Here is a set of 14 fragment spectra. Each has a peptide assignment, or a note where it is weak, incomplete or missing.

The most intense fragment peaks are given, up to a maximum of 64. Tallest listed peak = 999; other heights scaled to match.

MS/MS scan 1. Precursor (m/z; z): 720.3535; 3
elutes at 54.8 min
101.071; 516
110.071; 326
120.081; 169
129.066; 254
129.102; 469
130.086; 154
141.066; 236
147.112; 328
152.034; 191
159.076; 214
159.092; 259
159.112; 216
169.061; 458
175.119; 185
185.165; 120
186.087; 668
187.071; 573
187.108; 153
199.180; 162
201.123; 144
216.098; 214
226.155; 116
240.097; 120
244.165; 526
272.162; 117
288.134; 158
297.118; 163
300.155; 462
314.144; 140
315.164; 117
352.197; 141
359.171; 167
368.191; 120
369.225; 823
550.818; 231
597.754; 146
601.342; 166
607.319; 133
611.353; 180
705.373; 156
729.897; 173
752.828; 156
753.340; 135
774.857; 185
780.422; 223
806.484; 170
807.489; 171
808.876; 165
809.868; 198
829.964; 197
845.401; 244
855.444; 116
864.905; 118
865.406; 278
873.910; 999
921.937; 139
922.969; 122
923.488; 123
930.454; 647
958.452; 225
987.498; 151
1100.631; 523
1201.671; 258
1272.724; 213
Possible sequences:
1. GEILGGMAAVEQPEKPAAQPK, carrying a calcium ion in place of two protons (+37.947 Da) at an undetermined site, probability 40%
Neutral mass: 2158.039 Da
Peaks accounted for: immonium Q = 101.071; y1-H2O = 129.102; y1-NH3 = 130.086; y1 = 147.112; a2 = 159.076; b2-H2O = 169.061; b2 = 187.071; y2-H2O = 226.155; y2 = 244.165; a3 = 272.162; b3 = 300.155; int. PAAQ = 368.191; y6 = 611.353; b15²⁺ = 774.857; y16²⁺ = 845.401; y17-H2O²⁺ = 864.905; y17-NH3²⁺ = 865.406; y17²⁺ = 873.910; y18-NH3²⁺ = 921.937; y18²⁺ = 930.454; b19²⁺ = 958.452

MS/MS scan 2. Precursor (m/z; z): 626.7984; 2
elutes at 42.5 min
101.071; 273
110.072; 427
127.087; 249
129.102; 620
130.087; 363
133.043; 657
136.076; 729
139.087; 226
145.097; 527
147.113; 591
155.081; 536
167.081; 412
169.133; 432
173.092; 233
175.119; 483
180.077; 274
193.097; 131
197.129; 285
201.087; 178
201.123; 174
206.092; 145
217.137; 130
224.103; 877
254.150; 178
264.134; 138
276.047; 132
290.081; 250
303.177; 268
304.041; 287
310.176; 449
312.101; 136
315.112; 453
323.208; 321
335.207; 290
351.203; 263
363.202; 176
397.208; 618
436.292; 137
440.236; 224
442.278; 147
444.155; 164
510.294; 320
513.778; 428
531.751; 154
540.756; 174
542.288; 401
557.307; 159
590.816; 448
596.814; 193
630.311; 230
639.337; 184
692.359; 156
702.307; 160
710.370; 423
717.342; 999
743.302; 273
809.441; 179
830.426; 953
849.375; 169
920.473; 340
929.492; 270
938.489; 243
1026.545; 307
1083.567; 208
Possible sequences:
1. T[Dehydrated]AC[Carbamidomethyl]EVAEISYK, probability 50%
2. TAC[Carbamidomethyl]E[Dehydrated]VAEISYK, probability 40%
Positional isomers that this scan does not fully resolve.
Neutral mass: 1251.582 Da
Peaks accounted for under the best match: a2 = 127.087; y1-H2O = 129.102; y1-NH3 = 130.087; immonium C(cam) = 133.043; immonium Y = 136.076; y1 = 147.113; b2 = 155.081; y2 = 310.176; b3 = 315.112; y3 = 397.208; b4 = 444.155; y4 = 510.294; y9-H2O²⁺ = 540.756; y5 = 639.337; y6-H2O = 692.359; y6 = 710.370; b7 = 743.302; y7 = 809.441; y8-H2O = 920.473; y8 = 938.489

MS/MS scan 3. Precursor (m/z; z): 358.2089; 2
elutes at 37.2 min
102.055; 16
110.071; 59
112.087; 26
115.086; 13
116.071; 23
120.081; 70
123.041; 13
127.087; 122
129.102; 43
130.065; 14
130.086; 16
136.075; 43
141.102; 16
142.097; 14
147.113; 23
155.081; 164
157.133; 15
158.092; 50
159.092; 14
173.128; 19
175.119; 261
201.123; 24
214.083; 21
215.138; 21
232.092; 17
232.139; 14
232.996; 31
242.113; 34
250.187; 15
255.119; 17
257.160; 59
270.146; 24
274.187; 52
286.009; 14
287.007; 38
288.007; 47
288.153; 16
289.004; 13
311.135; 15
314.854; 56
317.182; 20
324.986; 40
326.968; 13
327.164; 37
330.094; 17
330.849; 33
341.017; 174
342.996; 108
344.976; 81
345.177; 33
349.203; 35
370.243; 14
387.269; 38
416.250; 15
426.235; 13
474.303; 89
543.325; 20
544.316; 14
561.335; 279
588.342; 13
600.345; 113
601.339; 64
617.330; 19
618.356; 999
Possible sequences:
1. PGSSLVR, probability 99%
Modified residues: none | Molecular formula: C30H54N10O10 | Neutral mass: 714.403 Da | Residues whose order the peaks leave open: none
Peaks accounted for: immonium R-NH3 = 112.087; a2 = 127.087; b2 = 155.081; y1-NH3 = 158.092; int. SL-CO = 173.128; y1 = 175.119; int. SL = 201.123; int. GSS-H2O = 214.083; int. GSS = 232.092; b3 = 242.113; y2-NH3 = 257.160; int. SSL-H2O = 270.146; y2 = 274.187; int. SSL = 288.153; b4-H2O = 311.135; int. GSSL = 345.177; parent-H2O²⁺ = 349.203; y3-NH3 = 370.243; y3 = 387.269; y4 = 474.303; y5-H2O = 543.325; y5 = 561.335; y6-H2O = 600.345; y6 = 618.356

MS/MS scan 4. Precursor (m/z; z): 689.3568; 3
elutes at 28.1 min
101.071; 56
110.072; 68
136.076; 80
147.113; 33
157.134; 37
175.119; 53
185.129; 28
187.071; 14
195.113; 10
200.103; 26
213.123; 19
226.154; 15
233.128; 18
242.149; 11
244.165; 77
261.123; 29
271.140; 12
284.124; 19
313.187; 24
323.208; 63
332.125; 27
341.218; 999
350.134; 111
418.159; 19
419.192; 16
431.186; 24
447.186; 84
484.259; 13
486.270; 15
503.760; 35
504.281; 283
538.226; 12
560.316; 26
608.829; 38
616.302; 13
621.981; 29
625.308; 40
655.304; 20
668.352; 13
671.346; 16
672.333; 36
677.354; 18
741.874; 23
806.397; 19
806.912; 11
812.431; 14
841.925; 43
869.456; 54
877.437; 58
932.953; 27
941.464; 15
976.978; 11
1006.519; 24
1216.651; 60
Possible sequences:
1. LAQAAEEHPLHGGTGIAHTR, probability 99%
Modified residues: none | Molecular formula: C88H140N30O28 | Neutral mass: 2065.049 Da | Residues whose order the peaks leave open: P9-L10, G13-I16, A17-T19
Peaks accounted for: immonium Q = 101.071; immonium H = 110.072; a2 = 157.134; y1 = 175.119; b2 = 185.129; int. GIA = 242.149; int. AQA = 271.140; b3 = 313.187; y4 = 484.259; y10²⁺ = 503.760; y12²⁺ = 608.829; y13-H2O²⁺ = 668.352; y13²⁺ = 677.354; y14²⁺ = 741.874; y15²⁺ = 806.397; y8 = 812.431; y16²⁺ = 841.925; y9 = 869.456; y17²⁺ = 877.437; y18-NH3²⁺ = 932.953; y18²⁺ = 941.464; y19²⁺ = 976.978; y10 = 1006.519; y12 = 1216.651

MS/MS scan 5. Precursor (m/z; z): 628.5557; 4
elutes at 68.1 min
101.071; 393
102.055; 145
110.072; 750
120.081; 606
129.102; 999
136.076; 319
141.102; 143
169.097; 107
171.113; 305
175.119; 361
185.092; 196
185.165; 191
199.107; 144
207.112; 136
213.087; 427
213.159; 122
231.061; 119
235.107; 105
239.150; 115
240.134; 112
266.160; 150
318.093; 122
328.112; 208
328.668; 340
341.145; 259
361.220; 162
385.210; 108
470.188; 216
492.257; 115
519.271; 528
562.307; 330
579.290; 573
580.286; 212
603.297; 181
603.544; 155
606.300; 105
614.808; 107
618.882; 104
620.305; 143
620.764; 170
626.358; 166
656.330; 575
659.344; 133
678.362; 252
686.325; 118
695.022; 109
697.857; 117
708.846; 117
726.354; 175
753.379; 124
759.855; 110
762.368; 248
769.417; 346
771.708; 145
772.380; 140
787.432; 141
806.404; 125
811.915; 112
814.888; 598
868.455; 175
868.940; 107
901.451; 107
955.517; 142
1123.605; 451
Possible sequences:
1. TPDDSFLEW[Dioxidation]HKPASVLHNMVR, probability 75%
Neutral mass: 2510.194 Da
Peaks accounted for: immonium E = 102.055; immonium H = 110.072; immonium F = 120.081; int. PA-CO = 141.102; int. PA = 169.097; a2 = 171.113; y1 = 175.119; int. PD-CO = 185.092; int. VL-CO = 185.165; b2 = 199.107; int. SF-CO = 207.112; int. PD = 213.087; int. VL = 213.159; int. DD = 231.061; int. SF = 235.107; int. HK = 266.160; int. DDS = 318.093; int. PDD = 328.112; y5²⁺ = 328.668; y6²⁺ = 385.210; y4 = 519.271; y10²⁺ = 562.307; y14³⁺ = 579.290; y20⁴⁺ = 603.297; y20⁴⁺ iso1 = 603.544; y11²⁺ = 626.358; y5 = 656.330; y17³⁺ = 695.022; y6 = 769.417; y19³⁺ = 771.708; y8 = 955.517; y10 = 1123.605

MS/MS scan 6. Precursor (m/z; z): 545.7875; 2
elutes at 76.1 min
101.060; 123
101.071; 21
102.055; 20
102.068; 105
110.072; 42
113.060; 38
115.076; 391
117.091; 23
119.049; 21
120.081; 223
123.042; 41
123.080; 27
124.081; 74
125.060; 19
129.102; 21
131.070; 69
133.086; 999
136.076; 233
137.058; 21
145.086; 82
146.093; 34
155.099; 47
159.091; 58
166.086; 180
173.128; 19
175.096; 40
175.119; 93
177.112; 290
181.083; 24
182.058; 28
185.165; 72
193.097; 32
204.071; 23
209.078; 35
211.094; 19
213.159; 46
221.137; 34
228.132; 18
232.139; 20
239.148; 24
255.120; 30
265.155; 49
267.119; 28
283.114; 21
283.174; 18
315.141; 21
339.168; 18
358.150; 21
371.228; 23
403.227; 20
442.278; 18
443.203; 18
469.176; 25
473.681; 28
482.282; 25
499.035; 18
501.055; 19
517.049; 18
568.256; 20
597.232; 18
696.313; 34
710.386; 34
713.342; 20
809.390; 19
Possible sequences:
1. GNWQQVLVF, probability 55%
Neutral mass: 1089.560 Da
Peaks accounted for: immonium Q = 101.071; immonium F = 120.081; immonium W = 159.091; y1 = 166.086; y2 = 265.155; b3 = 358.150; b4-NH3 = 469.176; b5-NH3 = 597.232; b6-NH3 = 696.313; b6 = 713.342; b7-NH3 = 809.390

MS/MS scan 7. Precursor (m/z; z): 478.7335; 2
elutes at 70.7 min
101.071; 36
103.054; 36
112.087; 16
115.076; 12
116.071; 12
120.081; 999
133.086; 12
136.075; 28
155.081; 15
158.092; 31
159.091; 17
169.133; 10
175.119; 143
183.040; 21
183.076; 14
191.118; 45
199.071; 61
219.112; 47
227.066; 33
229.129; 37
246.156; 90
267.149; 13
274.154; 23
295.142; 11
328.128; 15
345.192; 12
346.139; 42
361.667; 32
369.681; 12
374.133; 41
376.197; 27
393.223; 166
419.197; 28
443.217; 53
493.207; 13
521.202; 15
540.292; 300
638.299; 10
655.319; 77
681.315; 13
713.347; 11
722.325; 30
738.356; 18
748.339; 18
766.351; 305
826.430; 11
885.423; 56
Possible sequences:
1. AFT[Dehydrated]DFFAR, probability 90%
Modified residues: dehydration on T3 | Molecular formula: C47H61N11O11 | Neutral mass: 955.452 Da | Residues whose order the peaks leave open: none
Peaks accounted for: immonium R-NH3 = 112.087; immonium F = 120.081; y1-NH3 = 158.092; y1 = 175.119; a2 = 191.118; int. T[Dehydrated]D = 199.071; b2 = 219.112; y2-NH3 = 229.129; y2 = 246.156; int. FF-CO = 267.149; a3 = 274.154; int. FF = 295.142; int. FT[Dehydrated]D-H2O = 328.128; int. FT[Dehydrated]D = 346.139; y6²⁺ = 369.681; y3-NH3 = 376.197; y3 = 393.223; y7²⁺ = 443.217; int. FT[Dehydrated]DF = 493.207; y4 = 540.292; y5 = 655.319; y6 = 738.356; y7 = 885.423

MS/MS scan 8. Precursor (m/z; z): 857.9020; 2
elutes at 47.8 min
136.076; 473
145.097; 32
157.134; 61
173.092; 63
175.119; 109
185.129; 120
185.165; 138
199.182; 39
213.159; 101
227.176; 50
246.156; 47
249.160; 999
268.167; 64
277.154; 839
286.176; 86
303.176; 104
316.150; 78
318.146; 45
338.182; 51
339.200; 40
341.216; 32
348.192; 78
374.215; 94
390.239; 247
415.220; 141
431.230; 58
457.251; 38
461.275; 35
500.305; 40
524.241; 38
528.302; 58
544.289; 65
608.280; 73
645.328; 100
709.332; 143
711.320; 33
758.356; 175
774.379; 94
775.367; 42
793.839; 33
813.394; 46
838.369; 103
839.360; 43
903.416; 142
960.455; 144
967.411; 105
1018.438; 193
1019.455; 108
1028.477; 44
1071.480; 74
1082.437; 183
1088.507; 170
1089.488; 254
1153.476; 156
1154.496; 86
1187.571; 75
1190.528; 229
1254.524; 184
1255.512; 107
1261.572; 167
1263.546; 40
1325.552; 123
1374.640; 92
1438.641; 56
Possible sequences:
1. YILATADEETSM[Oxidation]AGAR, probability 99%
Modified residues: oxidation on M12 | Molecular formula: C71H115N19O28S | Neutral mass: 1713.789 Da | Residues whose order the peaks leave open: Y1-I2, S11-M12
Peaks accounted for: immonium Y = 136.076; int. AT-CO = 145.097; int. LA-CO = 157.134; int. AT = 173.092; y1 = 175.119; int. LA = 185.129; int. IL-CO = 199.182; int. IL = 227.176; y2 = 246.156; a2 = 249.160; int. LAT-H2O = 268.167; b2 = 277.154; int. LAT = 286.176; y3 = 303.176; y4 = 374.215; b3 = 390.239; y5-CH4SO = 457.251; b4 = 461.275; y6 = 608.280; y7-CH4SO = 645.328; y7 = 709.332; y14-NH3²⁺ = 711.320; y8 = 838.369; y9-CH4SO = 903.416; y9 = 967.411; y10-CH4SO = 1018.438; y10 = 1082.437; y11 = 1153.476; y12-CH4SO = 1190.528; y12 = 1254.524; y13 = 1325.552; y14-CH4SO = 1374.640; y14 = 1438.641

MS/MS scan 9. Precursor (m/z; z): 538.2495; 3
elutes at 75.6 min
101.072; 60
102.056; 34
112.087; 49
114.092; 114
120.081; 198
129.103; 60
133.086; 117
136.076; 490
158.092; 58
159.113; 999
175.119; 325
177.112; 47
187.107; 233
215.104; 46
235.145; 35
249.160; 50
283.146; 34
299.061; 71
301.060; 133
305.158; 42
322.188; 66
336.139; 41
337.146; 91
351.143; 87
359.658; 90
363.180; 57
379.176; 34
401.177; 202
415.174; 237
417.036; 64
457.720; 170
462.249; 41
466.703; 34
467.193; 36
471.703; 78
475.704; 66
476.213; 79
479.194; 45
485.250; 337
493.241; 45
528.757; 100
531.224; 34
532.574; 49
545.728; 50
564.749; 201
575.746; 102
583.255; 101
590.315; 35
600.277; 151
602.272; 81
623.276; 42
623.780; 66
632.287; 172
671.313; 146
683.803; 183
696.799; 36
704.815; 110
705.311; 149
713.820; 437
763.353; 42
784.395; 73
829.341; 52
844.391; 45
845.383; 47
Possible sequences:
1. SVYIAEQLADYFR with a calcium ion in place of two protons (+37.947 Da); the site is not settled, probability 90%
Neutral mass: 1611.727 Da
Peaks accounted for: immonium Q = 101.072; immonium R-NH3 = 112.087; immonium F = 120.081; immonium Y = 136.076; y1-NH3 = 158.092; a2 = 159.113; y1 = 175.119; b2 = 187.107; y2-NH3 = 305.158; y2 = 322.188; y11³⁺ = 476.213; y3 = 485.250; y8-H2O²⁺ = 531.224; parent-NH3³⁺ = 532.574; y9²⁺ = 575.746; y4-NH3 = 583.255; y4 = 600.277; y10-H2O²⁺ = 623.276; y10-NH3²⁺ = 623.780; y10²⁺ = 632.287; y5 = 671.313; y11-H2O²⁺ = 704.815; y11-NH3²⁺ = 705.311; y11²⁺ = 713.820; y12²⁺ = 763.353; y6 = 784.395; b7 = 829.341

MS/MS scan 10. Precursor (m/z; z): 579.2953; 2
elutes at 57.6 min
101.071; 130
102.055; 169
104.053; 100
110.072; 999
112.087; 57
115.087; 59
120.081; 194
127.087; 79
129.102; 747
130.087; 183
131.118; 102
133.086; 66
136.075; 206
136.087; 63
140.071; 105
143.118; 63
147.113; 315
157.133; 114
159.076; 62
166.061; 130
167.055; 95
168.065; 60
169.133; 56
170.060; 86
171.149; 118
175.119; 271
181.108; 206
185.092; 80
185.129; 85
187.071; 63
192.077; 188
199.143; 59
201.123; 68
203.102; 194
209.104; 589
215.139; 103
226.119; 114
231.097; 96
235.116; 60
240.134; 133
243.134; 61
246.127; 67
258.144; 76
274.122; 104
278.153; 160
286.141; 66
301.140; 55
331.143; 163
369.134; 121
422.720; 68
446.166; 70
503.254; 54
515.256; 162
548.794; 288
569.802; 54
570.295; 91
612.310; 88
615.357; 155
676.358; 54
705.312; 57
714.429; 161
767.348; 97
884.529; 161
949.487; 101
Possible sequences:
1. AHC[Carbamidomethyl]LGDLLMK, probability 99%
Modified residues: carbamidomethylation on C3 | Molecular formula: C49H84N14O14S2 | Neutral mass: 1156.576 Da | Residues whose order the peaks leave open: A1-H2, L4-L7
Peaks accounted for: immonium M = 104.053; immonium H = 110.072; y1-H2O = 129.102; y1-NH3 = 130.087; y1 = 147.113; a2 = 181.108; b2 = 209.104; y2 = 278.153; int. LGD = 286.141; int. C[Carbamidomethyl]LG = 331.143; b3 = 369.134; parent-H2O²⁺ = 570.295; b7 = 767.348; y8 = 949.487

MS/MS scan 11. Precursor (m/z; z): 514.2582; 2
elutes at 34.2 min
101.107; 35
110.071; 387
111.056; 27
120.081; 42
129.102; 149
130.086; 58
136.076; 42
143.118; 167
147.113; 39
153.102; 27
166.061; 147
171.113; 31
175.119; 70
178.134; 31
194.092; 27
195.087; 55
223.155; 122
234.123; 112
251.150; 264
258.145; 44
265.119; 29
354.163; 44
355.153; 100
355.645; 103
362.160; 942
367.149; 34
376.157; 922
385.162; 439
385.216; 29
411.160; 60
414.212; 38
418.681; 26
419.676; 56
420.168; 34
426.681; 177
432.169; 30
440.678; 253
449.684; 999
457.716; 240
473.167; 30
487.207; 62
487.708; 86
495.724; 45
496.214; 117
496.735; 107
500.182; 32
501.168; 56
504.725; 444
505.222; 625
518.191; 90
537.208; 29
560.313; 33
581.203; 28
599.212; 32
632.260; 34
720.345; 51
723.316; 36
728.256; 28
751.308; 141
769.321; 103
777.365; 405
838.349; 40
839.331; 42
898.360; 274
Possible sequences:
1. LHGC[Carbamidomethyl]TIGNR, probability 85%
Modified residues: carbamidomethylation on C4 | Molecular formula: C41H70N16O13S | Neutral mass: 1026.502 Da | Residues whose order the peaks leave open: T5-N8
Peaks accounted for: immonium H = 110.071; y1 = 175.119; a2 = 223.155; b2 = 251.150; y8²⁺ = 457.716; y5 = 560.313; y6 = 720.345; y7 = 777.365

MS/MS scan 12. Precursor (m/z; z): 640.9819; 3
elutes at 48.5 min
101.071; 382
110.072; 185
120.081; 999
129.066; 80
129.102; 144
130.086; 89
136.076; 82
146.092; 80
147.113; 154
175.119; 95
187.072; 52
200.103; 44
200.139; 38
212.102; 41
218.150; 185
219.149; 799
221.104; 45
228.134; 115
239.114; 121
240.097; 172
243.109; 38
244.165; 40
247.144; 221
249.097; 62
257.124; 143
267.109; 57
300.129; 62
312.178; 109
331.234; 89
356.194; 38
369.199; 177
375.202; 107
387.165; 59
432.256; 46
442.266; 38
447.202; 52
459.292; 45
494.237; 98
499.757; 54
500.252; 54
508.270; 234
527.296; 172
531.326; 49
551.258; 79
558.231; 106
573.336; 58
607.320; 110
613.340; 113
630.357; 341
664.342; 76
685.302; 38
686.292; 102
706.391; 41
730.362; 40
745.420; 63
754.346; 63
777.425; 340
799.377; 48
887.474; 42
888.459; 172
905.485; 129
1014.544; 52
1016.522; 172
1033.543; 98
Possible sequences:
1. HELNIVQNNEFVDH[Carbamidomethyl]R, probability 70%
Neutral mass: 1919.924 Da
Peaks accounted for: immonium Q = 101.071; immonium H = 110.072; immonium F = 120.081; y1 = 175.119; a2 = 239.114; b2-H2O = 249.097; b2 = 267.109; y2 = 369.199; b4 = 494.237; b5 = 607.320; b6 = 706.391; y5 = 730.362

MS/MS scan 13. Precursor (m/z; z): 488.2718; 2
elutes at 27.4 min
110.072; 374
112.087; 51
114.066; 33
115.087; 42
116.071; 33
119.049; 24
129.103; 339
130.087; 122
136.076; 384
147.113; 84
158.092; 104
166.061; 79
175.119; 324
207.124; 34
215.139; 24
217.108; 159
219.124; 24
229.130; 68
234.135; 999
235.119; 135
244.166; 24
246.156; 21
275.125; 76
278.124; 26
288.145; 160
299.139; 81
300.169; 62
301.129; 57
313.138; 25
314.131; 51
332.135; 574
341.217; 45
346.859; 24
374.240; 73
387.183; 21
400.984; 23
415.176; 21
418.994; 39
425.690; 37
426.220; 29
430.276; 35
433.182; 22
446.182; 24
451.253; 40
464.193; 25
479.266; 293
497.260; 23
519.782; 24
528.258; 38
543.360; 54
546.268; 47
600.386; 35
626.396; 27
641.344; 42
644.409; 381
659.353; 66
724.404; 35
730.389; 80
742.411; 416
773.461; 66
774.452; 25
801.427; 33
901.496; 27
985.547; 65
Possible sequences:
1. HPD[Dehydrated]TLLAAR, probability 90%
Modified residues: dehydration on D3 | Molecular formula: C43H70N14O12 | Neutral mass: 974.529 Da | Residues whose order the peaks leave open: H1-P2
Peaks accounted for: immonium H = 110.072; immonium R-NH3 = 112.087; y1-NH3 = 158.092; y1 = 175.119; a2 = 207.124; int. TL = 215.139; b2-H2O = 217.108; y2-NH3 = 229.130; b2 = 235.119; y2 = 246.156; y3-NH3 = 300.169; b3 = 332.135; b4-H2O = 415.176; y4 = 430.276; b4 = 433.182; parent-H2O²⁺ = 479.266; b5-H2O = 528.258; y5 = 543.360; b5 = 546.268; y6-H2O = 626.396; b6-H2O = 641.344; y6 = 644.409; b6 = 659.353; y7-NH3 = 724.404; b7 = 730.389; b8 = 801.427

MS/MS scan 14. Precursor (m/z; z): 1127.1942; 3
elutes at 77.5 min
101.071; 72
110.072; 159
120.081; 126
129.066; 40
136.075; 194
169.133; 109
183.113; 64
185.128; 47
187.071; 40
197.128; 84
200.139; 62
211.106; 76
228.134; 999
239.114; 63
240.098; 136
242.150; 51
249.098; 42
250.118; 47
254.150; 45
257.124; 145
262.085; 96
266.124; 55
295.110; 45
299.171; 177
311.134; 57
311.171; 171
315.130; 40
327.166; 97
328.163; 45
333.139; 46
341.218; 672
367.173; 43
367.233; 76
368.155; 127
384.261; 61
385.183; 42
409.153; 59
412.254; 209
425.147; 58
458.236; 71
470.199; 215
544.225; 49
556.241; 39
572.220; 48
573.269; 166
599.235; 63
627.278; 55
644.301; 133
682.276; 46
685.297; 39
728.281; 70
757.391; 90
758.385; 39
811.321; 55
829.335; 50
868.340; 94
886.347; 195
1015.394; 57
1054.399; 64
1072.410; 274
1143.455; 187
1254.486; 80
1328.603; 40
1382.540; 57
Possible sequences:
1. LNLAPVNFDALFM[Oxidation]NYLQQQAGEGTEEHQDA, probability 85%
Modified residues: oxidation on M13 | Molecular formula: C147H219N39O51S | Neutral mass: 3378.561 Da | Residues whose order the peaks leave open: L1-N2, P5-Q19, Q28-A30
Peaks accounted for: immonium Q = 101.071; immonium H = 110.072; immonium F = 120.081; int. AG = 129.066; immonium Y = 136.075; int. PV-CO = 169.133; int. LA = 185.128; y2-H2O = 187.071; int. PV = 197.128; a2 = 200.139; b2-NH3 = 211.106; b2 = 228.134; int. LQ = 242.150; int. QQ = 257.124; int. M[Oxidation]N = 262.085; int. HQ = 266.124; int. FM[Oxidation] = 295.110; int. NLA = 299.171; int. PVN = 311.171; y3-H2O = 315.130; int. QQA = 328.163; y3 = 333.139; b3 = 341.218; a4 = 384.261; int. QQQ = 385.183; int. FM[Oxidation]N = 409.153; b4 = 412.254; int. M[Oxidation]NY = 425.147; int. PVNF = 458.236; y4 = 470.199; int. FM[Oxidation]NY = 572.220; int. PVNFD = 573.269; y5 = 599.235; int. PVNFDA = 644.301; y6 = 728.281; y7-H2O = 811.321; y7 = 829.335; y8-H2O = 868.340; y8 = 886.347; y9 = 1015.394; y10-H2O = 1054.399; y10 = 1072.410; y11 = 1143.455; y12-NH3 = 1254.486; y13-NH3 = 1382.540

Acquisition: The enzyme used for digestion was trypsin. MS instrument: Q Exactive HF | fragmentation: HCD.